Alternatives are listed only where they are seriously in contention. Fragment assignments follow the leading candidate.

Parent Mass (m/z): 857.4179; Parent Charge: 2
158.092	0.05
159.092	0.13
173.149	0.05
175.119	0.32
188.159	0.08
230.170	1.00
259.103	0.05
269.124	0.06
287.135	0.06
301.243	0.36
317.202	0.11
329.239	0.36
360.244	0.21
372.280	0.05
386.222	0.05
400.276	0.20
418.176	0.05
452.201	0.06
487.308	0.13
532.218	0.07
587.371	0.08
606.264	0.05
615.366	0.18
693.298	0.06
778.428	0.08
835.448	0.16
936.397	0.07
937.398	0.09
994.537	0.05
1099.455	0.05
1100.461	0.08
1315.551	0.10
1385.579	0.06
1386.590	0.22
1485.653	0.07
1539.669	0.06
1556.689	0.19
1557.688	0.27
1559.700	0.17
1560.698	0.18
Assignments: 158.092 -> y1-NH3 | 159.092 -> imm(W) | 175.119 -> y1 | 230.170 -> tag ion | 259.103 -> internal SGN | 287.135 -> y2-NH3 | 301.243 -> a1 | 329.239 -> b1 | 372.280 -> a2 | 400.276 -> b2 | 418.176 -> y3-NH3 | 487.308 -> b3 | 532.218 -> y4-NH3 | 587.371 -> a4 | 606.264 -> y5 | 615.366 -> b4 | 693.298 -> y6 | 778.428 -> b5 | 835.448 -> b6 | 936.397 -> y8 | 1099.455 -> y9 | 1385.579 -> y12
Plausible peptides:
  [TMT6plex]-VASQYGWSGNMER (99%)
Modifications: a TMT 6/10/11-plex tag on the N-terminus
Molecular formula: C71[13C]4H113N20[15N]O23S
Precursor mass error: +4.0 ppm
Order not fixed by the main ion series: G9-E12

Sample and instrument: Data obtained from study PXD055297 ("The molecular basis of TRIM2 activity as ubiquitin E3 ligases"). Species listed for the study: Homo sapiens and Mus musculus. Recorded for this sample: method: TMT isobaric labelling, high pH reversed-phase fractionation, nanoLC-MS/MS DDA; fraction: fraction 11. Cleavage enzyme: trypsin. Tandem mass spectra were obtained by HCD.